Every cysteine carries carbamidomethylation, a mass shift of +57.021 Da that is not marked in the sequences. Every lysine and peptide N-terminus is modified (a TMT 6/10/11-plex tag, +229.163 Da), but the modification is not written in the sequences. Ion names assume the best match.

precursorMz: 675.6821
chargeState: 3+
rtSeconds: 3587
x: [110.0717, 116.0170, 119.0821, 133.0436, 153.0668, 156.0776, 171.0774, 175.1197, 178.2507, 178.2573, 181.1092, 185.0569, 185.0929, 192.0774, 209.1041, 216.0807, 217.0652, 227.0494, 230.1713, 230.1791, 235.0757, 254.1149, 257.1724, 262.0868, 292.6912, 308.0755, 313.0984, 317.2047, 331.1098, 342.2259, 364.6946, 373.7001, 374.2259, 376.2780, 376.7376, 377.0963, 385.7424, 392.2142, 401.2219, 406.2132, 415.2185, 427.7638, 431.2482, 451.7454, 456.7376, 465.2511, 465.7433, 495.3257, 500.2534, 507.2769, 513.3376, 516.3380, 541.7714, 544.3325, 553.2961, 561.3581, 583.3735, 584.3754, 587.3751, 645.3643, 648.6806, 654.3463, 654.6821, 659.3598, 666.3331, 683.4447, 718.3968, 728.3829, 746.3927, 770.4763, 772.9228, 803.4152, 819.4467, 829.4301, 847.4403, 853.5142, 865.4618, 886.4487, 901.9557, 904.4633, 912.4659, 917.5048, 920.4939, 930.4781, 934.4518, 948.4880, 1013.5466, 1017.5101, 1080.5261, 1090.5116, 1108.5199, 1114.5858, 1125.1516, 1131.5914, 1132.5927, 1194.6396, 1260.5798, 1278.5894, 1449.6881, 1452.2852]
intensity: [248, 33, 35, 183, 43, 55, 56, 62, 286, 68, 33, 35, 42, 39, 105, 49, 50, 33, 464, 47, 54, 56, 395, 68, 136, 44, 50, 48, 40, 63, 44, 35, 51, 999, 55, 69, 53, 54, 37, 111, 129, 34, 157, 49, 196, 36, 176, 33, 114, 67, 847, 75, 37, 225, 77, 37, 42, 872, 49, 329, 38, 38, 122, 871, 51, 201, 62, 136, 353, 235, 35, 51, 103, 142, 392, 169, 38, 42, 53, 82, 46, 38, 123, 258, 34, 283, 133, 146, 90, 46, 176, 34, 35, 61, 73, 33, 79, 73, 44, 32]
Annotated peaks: 376.28 -> y1; 513.34 -> y2; 257.17 -> y2^2; 584.38 -> y3; 292.69 -> y3^2; 683.44 -> y4; 342.23 -> y4^2; 770.48 -> y5; 385.74 -> y5^2; 917.50 -> y6; 317.20 -> b1; 374.23 -> b2; 431.25 -> b3; 544.33 -> b4; 659.36 -> b5; 746.39 -> b6; 847.44 -> b7; 948.49 -> b8; 1108.52 -> b9; 495.33 -> y2-18; 376.74 -> y5-18^2; 853.51 -> y6-64; 1013.55 -> y7-64; 728.38 -> b6-18; 829.43 -> b7-18; 930.48 -> b8-18; 1090.51 -> b9-18; 1278.59 -> b11-64; 516.34 -> a4; 718.40 -> a6; 819.45 -> a7; 920.49 -> a8; 1080.53 -> a9; 654.35 -> precursor-64^3; 181.11 -> int(AH-28); 209.10 -> int(AH); 217.07 -> int(M(ox)S-18); 235.08 -> int(M(ox)S); 262.09 -> int(TC); 308.08 -> int(CM(ox)); 110.07 -> H immonium; 133.04 -> C(cam) immonium; 230.17 -> intact tag
Top candidate: SGGLDSTTCM(ox)SVAHK (very strong)
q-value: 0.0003; Source protein: 7-cyano-7-deazaguanine synthase (queC, B8G1I4)

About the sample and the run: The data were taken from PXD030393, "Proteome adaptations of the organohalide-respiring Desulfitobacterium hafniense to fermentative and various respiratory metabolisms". The sample analysed here came from Desulfitobacterium hafniense DCB-2. Conditions of this sample: strain: DCB-2; material: cells; extract: OFF-Gel peptide fraction; fraction: 10. The proteins had been digested by trypsin. Spectra were recorded on Orbitrap Fusion Lumos using HCD fragmentation.